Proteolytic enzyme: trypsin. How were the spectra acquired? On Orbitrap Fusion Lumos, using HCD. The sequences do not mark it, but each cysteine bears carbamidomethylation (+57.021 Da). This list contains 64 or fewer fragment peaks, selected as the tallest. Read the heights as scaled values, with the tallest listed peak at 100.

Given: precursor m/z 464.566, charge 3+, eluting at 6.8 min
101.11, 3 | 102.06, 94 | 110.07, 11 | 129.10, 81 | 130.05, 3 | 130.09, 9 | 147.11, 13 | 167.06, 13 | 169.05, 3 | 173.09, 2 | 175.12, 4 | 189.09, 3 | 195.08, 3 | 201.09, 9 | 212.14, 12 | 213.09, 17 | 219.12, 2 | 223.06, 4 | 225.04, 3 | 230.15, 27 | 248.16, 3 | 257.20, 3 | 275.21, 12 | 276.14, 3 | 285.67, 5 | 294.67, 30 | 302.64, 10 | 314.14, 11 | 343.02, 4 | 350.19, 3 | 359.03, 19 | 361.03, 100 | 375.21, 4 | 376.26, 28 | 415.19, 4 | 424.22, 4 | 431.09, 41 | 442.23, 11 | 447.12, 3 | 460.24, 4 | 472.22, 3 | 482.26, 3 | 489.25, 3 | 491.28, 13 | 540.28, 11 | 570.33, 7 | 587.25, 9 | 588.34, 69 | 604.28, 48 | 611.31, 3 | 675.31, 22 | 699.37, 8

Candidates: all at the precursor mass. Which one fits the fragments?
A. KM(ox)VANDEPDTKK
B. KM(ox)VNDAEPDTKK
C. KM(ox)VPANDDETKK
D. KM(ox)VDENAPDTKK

Candidate B, KM(ox)VNDAEPDTKK. Ion types: b and y; matched: 9 for A, 12 for B, 5 for C and 8 for D.

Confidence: 99%
What each peak is:
147.11	y1
275.21	y2
376.26	y3
491.28	y4
588.34	y5
294.67	y5^2
276.14	b2
375.21	b3
489.25	b4
604.28	b5
302.64	b5^2
675.31	b6
129.10	y1-18
130.09	y1-17
257.20	y2-18
570.33	y5-18
285.67	y5-18^2
699.37	y6-18
350.19	y6-18^2
212.14	b2-64
472.22	b4-17
540.28	b5-64
587.25	b5-17
611.31	b6-64
101.11	a1
314.14	int(PDT)
442.23	int(PDTK)
102.06	imm(E)